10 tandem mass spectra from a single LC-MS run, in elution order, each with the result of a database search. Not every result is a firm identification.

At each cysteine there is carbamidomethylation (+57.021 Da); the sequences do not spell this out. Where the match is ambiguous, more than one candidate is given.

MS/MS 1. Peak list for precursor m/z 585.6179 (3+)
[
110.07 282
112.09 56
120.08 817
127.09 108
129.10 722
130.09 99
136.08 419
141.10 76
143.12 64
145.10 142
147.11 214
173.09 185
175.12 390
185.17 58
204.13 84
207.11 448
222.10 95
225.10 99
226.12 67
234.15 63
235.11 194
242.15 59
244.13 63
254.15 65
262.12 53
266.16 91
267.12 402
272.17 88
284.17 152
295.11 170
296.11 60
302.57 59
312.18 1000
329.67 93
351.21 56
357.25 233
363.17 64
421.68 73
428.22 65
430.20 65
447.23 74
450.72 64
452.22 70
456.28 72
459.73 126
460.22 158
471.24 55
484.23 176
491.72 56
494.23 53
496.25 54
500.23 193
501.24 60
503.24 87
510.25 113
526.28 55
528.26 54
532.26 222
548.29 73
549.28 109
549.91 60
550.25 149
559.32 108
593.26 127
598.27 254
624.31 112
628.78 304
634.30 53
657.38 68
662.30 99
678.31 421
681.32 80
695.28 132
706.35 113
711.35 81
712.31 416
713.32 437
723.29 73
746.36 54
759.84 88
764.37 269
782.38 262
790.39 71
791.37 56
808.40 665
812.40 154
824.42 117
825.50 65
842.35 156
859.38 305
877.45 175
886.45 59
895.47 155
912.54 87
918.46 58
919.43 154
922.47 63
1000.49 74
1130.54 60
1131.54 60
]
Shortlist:
1. ATVSHQGTIFNNGDHR isolated at M+1 | 99%
Modifications: none | Monoisotopic mass: 1752.8292 Da | Backbone bonds with an ion: 10 of 15 | Organism: Tenebrio molitor
Fragment matches: Imm-H at 110.07, Imm-R-NH3 at 112.09, Imm-F at 120.08, a2 at 145.10, b2 at 173.09, y1 at 175.12, b3-H2O at 254.15, y2 at 312.18, y7-NH3++ at 421.68, y7++ at 430.20, y4 at 484.23, b5 at 496.25, y5 at 598.27, b6 at 624.31, y6-NH3 at 695.28, y6 at 712.31, b14-NH3++ at 713.32, b8-H2O at 764.37, b8 at 782.38, y14++ at 791.37, y7-NH3 at 842.35, y7 at 859.38, b9-H2O at 877.45, b9 at 895.47, y10 at 1130.54, y10 isotope at 1131.54

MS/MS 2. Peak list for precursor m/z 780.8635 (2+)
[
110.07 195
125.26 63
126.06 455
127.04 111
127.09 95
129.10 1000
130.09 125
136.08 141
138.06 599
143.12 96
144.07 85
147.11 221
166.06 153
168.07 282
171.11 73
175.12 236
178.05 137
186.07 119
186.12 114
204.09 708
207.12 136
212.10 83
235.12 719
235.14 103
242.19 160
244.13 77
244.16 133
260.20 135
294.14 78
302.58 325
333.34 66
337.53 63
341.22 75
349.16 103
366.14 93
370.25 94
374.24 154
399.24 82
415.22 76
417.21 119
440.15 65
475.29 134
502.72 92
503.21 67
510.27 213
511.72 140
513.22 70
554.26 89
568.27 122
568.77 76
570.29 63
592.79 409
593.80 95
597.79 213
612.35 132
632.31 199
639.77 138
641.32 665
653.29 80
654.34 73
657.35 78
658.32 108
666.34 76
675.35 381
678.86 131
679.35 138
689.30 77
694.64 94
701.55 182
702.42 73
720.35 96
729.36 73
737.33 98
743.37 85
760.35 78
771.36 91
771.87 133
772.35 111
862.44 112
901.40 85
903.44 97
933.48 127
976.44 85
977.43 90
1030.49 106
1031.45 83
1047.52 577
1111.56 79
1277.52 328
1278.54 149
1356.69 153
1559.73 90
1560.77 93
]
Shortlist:
1. YDPHNASYHTNLK isolated at M+1 | 90%
Modifications: none | Monoisotopic mass: 1558.7165 Da | Backbone bonds with an ion: 10 of 12 | Organism: Tenebrio molitor
Fragment matches: Imm-H at 110.07, y1-H2O at 129.10, y1-NH3 at 130.09, Imm-Y at 136.08, y1 at 147.11, y2-H2O at 242.19, y2 at 260.20, int(PHN) at 349.16, y3 at 374.24, y4 at 475.29, y10++ at 592.79, y5 at 612.35, y11-H2O++ at 632.31, y11++ at 641.32, parent-H2O++ at 771.36, parent-H2O++ isotope at 771.87, y7 at 862.44, y8 at 933.48, y9-NH3 at 1030.49, y9 at 1047.52, parent at 1559.73

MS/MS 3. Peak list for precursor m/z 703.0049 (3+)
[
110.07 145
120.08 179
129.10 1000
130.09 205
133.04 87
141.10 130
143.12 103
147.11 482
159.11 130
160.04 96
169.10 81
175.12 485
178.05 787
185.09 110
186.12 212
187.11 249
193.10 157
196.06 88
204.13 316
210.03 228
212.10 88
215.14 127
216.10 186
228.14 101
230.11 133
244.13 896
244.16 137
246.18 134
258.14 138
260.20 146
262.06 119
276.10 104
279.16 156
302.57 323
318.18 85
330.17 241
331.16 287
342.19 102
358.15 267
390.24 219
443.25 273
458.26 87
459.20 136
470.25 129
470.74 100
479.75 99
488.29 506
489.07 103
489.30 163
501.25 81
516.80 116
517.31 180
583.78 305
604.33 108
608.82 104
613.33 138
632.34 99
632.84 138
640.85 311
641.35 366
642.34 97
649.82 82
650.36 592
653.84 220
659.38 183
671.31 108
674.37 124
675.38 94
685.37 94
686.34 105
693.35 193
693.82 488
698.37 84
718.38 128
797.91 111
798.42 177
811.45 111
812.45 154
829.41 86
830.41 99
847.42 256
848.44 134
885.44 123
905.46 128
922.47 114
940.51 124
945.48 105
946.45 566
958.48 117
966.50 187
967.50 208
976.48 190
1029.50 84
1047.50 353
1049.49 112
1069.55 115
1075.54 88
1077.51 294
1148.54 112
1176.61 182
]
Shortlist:
1. VGKDQSQNTATEENDVSVGK isolated at M+1 | 99%
Modifications: none | Monoisotopic mass: 2104.9873 Da | Backbone bonds with an ion: 9 of 19 | Organism: Tenebrio molitor
Fragment matches: a2 at 129.10, y1-NH3 at 130.09, y1 at 147.11, y2-H2O at 186.12, y2-NH3 at 187.11, y2 at 204.13, y4 at 390.24, y5 at 489.30, y6 at 604.33, y7 at 718.38, y8-H2O at 829.41, y8-H2O isotope at 830.41, y8 at 847.42, b10 at 1029.50, y10 at 1077.51, y11 at 1148.54

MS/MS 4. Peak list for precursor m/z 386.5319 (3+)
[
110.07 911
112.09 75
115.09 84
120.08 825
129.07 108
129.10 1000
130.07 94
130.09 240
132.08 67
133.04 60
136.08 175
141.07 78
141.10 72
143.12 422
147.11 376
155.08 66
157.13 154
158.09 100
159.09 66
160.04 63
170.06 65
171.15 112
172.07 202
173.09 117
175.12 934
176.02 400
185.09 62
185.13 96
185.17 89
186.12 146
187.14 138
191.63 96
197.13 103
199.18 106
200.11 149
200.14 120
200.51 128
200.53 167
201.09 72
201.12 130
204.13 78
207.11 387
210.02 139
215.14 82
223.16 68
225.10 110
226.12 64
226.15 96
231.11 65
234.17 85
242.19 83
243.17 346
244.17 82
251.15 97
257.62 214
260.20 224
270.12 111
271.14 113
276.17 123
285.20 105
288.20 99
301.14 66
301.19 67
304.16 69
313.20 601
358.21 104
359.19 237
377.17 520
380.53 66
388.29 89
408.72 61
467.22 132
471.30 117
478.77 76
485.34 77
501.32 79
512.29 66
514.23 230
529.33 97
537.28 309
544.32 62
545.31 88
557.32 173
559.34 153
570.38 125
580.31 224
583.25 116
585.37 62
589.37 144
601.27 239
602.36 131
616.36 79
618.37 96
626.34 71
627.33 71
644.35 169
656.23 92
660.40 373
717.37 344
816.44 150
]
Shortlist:
1. (carb)-RIPFSHSDR | 65%
Fragment matches: Imm-H at 110.07, Imm-R-NH3 at 112.09, Imm-F at 120.08, y1-NH3 at 158.09, y1 at 175.12, b1 at 200.11, y4++ at 257.62, a2 at 285.20, y5++ at 301.14, b2 at 313.20, y3 at 377.17, parent-H2O+++ at 380.53, y4 at 514.23, b4 at 557.32, y5-H2O at 583.25, y5 at 601.27, a5 at 616.36, b5-H2O at 626.34, b5-NH3 at 627.33, b5 at 644.35

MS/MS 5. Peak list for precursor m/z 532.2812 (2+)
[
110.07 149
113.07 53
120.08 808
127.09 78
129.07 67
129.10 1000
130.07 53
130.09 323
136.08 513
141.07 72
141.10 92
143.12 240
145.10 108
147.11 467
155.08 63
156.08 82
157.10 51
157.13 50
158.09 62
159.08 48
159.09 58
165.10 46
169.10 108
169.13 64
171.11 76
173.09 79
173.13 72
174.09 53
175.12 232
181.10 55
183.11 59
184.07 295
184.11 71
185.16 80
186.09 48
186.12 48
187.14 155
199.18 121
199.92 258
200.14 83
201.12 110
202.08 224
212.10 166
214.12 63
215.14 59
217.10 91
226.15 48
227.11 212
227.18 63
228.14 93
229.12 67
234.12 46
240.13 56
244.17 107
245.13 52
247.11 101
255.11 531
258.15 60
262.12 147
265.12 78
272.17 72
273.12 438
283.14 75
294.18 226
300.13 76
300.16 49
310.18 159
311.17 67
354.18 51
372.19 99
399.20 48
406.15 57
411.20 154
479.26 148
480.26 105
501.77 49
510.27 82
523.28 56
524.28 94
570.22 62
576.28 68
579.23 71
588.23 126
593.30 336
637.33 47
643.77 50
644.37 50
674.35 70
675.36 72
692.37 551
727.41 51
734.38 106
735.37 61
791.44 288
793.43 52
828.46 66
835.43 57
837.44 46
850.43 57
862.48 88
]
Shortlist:
1. (carb)-GTAVVNGQFK | 85%
Modifications: carbamylation on the N-terminus | Monoisotopic mass: 1062.5458 Da | Backbone bonds with an ion: 7 of 9 | Organism: Tenebrio molitor
Fragment matches: Imm-F at 120.08, y1-H2O at 129.10, y1-NH3 at 130.09, y1 at 147.11, a2 at 174.09, b2-H2O at 184.07, b2 at 202.08, a3 at 245.13, b3-H2O at 255.11, b3 at 273.12, y2 at 294.18, int(NGQ) at 300.13, b4-H2O at 354.18, b4 at 372.19, int(VNGQ) at 399.20, y4 at 479.26, parent-H2O++ at 523.28, y5-NH3 at 576.28, y5 at 593.30, y6 at 692.37, y7 at 791.44, y8 at 862.48

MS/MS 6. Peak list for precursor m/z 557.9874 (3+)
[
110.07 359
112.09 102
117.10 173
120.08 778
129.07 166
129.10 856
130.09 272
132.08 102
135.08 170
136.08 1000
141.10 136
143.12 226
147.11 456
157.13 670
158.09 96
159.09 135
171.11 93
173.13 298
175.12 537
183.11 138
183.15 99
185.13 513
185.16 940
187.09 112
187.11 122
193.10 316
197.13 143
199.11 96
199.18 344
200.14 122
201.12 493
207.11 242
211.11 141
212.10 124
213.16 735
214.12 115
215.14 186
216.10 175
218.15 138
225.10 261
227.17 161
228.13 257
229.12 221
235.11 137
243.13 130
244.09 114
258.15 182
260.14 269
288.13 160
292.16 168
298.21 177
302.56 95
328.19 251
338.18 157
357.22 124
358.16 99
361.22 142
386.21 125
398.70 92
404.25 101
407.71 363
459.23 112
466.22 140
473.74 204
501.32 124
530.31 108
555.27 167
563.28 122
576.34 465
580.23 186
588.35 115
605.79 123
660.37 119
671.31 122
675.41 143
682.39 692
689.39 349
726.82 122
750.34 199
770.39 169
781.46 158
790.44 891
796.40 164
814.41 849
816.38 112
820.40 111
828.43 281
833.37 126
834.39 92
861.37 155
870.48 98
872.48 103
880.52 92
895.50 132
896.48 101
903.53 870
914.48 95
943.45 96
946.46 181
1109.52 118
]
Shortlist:
1. SLRPLDVNTVTASVAK isolated at M+1 | 99%
Modifications: none | Monoisotopic mass: 1669.9363 Da | Backbone bonds with an ion: 9 of 15 | Organism: Tenebrio molitor
Fragment matches: Imm-R-NH3 at 112.09, y1-H2O at 129.10, y1-NH3 at 130.09, y1 at 147.11, a2 at 173.13, b2-H2O at 183.11, y2-H2O at 200.14, b2 at 201.12, y2 at 218.15, y4 at 404.25, y6 at 576.34, y7 at 675.41, b6 at 682.39, b7 at 781.46, y9-H2O at 872.48, b8 at 895.50

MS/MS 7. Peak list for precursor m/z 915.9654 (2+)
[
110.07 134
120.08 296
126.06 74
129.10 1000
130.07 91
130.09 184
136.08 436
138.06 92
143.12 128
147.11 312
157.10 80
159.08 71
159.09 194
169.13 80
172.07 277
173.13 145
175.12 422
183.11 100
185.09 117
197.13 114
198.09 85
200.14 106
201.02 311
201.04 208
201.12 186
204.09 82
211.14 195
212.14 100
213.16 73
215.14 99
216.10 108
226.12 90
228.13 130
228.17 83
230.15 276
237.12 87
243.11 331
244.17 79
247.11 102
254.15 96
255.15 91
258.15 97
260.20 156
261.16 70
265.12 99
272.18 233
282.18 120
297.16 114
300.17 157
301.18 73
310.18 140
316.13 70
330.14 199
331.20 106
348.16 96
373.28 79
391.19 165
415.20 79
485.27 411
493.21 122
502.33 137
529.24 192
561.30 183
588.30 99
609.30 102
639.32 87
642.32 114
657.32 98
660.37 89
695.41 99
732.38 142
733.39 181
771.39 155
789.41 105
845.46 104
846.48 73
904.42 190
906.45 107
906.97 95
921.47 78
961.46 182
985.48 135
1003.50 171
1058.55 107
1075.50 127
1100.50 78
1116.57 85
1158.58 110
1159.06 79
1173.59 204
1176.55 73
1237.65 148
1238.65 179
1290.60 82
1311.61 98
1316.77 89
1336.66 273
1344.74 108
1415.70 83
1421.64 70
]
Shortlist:
1. YTTKYDNVDLDEILK isolated at M+1 | 99%
Modifications: none | Monoisotopic mass: 1828.9095 Da | Backbone bonds with an ion: 9 of 14 | Organism: Tenebrio molitor
Fragment matches: y1-H2O at 129.10, y1-NH3 at 130.09, Imm-Y at 136.08, y1 at 147.11, a2 at 237.12, b2-H2O at 247.11, y2 at 260.20, b2 at 265.12, b3-H2O at 348.16, y3 at 373.28, y4 at 502.33, b5-H2O at 639.32, b5 at 657.32, y7 at 845.46, parent-H2O++ at 906.45, b9 at 1100.50, y10 at 1173.59, y11 at 1336.66

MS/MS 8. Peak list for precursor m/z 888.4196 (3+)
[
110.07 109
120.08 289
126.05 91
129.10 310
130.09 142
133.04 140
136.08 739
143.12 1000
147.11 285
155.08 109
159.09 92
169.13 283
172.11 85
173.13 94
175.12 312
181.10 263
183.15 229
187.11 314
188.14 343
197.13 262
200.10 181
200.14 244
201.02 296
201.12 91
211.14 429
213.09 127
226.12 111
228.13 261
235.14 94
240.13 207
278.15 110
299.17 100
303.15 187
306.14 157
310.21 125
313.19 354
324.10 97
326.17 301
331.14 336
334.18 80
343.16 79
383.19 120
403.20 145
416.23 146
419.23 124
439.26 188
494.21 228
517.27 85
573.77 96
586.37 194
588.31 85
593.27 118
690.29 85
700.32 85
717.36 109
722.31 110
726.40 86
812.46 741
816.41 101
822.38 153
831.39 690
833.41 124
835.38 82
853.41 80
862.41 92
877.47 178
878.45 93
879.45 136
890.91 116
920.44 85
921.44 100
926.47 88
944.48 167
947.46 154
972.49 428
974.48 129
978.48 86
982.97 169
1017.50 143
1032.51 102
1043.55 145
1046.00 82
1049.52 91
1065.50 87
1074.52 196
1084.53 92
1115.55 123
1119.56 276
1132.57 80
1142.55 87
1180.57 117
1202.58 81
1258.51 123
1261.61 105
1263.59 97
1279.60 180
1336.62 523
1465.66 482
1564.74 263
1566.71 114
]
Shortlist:
1. EEKDCPKIPVEGCFCPEGQLLR isolated at M+2 | 90%
Modifications: only the fixed ones | Monoisotopic mass: 2660.2397 Da | Backbone bonds with an ion: 10 of 21 | Organism: Tenebrio molitor
Fragment matches: Imm-F at 120.08, Imm-C(cam) at 133.04, y1 at 175.12, int(GQL) at 299.17, int(IPV) at 310.21, int(PVE) at 326.17, int(PVEG) at 383.19, int(IPVE) at 439.26, y5 at 586.37, int(PVEGCF) at 690.29, y7 at 812.46, y14++ at 831.39, y8 at 972.49, y9 at 1119.56, y10 at 1279.60, y11 at 1336.62, y12 at 1465.66, y13 at 1564.74

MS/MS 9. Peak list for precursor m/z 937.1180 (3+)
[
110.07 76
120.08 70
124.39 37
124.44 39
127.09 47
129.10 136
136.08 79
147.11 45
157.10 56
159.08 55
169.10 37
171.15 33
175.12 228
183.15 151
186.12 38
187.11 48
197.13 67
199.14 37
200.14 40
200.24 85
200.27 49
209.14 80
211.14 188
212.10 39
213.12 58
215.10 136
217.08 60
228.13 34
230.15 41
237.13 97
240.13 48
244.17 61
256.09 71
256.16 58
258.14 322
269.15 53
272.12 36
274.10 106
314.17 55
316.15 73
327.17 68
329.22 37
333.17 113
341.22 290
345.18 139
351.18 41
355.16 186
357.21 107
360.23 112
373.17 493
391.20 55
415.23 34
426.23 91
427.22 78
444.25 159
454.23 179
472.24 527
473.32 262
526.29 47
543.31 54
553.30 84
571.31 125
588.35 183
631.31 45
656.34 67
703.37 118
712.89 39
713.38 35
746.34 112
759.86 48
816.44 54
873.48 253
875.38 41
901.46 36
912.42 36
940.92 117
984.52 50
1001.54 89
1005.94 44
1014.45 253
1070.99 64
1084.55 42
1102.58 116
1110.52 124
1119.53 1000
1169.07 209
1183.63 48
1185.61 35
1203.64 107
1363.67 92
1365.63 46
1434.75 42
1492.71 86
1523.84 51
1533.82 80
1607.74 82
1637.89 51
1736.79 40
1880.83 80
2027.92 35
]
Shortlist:
1. VDTGVVPLFGSEDECTTQGLDDLGKR isolated at M+1 | 99%
Modifications: only the fixed ones | Monoisotopic mass: 2807.3284 Da | Backbone bonds with an ion: 22 of 25 | Organism: Tenebrio molitor
Fragment matches: Imm-F at 120.08, int(GV-CO) at 129.10, int(GV) at 157.10, int(TG) at 159.08, int(VV-CO) at 171.15, y1 at 175.12, int(PL-CO) at 183.15, int(GK) at 186.12, a2 at 187.11, int(VP) at 197.13, int(VV) at 199.14, int(PL) at 211.14, b2 at 215.10, int(DT) at 217.08, int(TGV-H2O) at 240.13, int(DTG-H2O) at 256.09, int(GVV) at 256.16, int(TGV) at 258.14, int(DTG) at 274.10, b3 at 316.15, a4 at 345.18, b4-H2O at 355.16, int(TGVV) at 357.21, y3 at 360.23, b4 at 373.17, int(PLFG) at 415.23, a5 at 444.25, b5-H2O at 454.23, b5 at 472.24, y4 at 473.32, a6 at 543.31, b6-H2O at 553.30, b6 at 571.31, y5 at 588.35, int(PLFGSE) at 631.31, y6 at 703.37, y8 at 873.48, y16++ at 912.42, y17++ at 940.92, y9-NH3 at 984.52, y9 at 1001.54, y18-NH3++ at 1005.94, y18++ at 1014.45, y19++ at 1070.99, y10 at 1102.58, y20-H2O++ at 1110.52, y20++ at 1119.53, y21++ at 1169.07, y11 at 1203.64, y12 at 1363.67, y13 at 1492.71, y14 at 1607.74, y15 at 1736.79, y17 at 1880.83, y18 at 2027.92

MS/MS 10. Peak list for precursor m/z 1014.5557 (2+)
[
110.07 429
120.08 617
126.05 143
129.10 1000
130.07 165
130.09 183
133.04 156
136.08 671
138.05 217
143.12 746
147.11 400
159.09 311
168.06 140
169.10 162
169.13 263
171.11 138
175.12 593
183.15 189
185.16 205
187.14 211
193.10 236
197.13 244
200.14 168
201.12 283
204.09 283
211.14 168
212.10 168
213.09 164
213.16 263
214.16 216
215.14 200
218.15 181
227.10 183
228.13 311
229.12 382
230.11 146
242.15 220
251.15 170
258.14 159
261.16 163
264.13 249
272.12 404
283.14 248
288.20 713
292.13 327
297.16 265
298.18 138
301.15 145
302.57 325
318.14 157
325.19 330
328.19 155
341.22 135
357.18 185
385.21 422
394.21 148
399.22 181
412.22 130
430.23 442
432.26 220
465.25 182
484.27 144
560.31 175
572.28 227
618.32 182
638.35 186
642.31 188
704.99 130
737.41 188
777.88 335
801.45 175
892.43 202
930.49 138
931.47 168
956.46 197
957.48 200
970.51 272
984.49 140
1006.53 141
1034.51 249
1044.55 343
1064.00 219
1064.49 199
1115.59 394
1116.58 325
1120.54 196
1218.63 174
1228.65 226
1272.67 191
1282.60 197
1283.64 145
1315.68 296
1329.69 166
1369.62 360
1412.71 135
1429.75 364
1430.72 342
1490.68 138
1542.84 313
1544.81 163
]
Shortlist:
1. GVDLVLNSLANEQLQASVR isolated at M+2 | 99%
Modifications: none | Monoisotopic mass: 2025.0855 Da | Backbone bonds with an ion: 13 of 18 | Organism: Tenebrio molitor
Fragment matches: a2 at 129.10, y1 at 175.12, int(ASV) at 258.14, b3 at 272.12, int(VDL) at 328.19, b4 at 385.21, y4 at 432.26, b5 at 484.27, y5 at 560.31, y7 at 801.45, y8 at 930.49, y9 at 1044.55, y10 at 1115.59, y11 at 1228.65, y12 at 1315.68, y13-NH3 at 1412.71, y13 at 1429.75, y14 at 1542.84

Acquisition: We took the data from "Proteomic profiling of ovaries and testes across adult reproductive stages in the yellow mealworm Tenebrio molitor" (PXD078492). Sample origin: Tenebrio molitor. Sample conditions: material: ovary; time: 1 days post-eclosion. The enzyme used for digestion was trypsin. How were the spectra acquired? On Q Exactive HF, using HCD.